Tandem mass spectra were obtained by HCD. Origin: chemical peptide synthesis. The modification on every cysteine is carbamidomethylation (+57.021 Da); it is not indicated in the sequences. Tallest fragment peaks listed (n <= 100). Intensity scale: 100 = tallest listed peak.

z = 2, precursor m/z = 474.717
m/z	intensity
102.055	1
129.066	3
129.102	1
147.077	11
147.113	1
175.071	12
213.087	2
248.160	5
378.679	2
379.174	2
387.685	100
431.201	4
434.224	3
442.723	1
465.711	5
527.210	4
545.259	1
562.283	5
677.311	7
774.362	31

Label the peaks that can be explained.
147.113 y1, 248.160 y2, 434.224 y4, 562.283 y5, 677.311 y6, 774.362 y7, 387.685 y7++, 431.201 y8++, 175.071 b2, 129.102 y1-H2O, 545.259 y5-NH3, 378.679 y7-H2O++, 379.174 y7-NH3++, 147.077 a2, 465.711 parent-H2O++, 213.087 int. PD, 527.210 int. PDQGE, 102.055 Imm-E

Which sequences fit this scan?
1. SSPDQGETK (secure, 99%)

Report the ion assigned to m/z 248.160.
Ion y2 is the peak at m/z 248.160: the last 2 residues (TK), charge 1+.

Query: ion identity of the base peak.
The ion y7++ accounts for m/z 387.685: the last 7 residues (PDQGETK), charge 2+.

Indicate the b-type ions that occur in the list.
b2.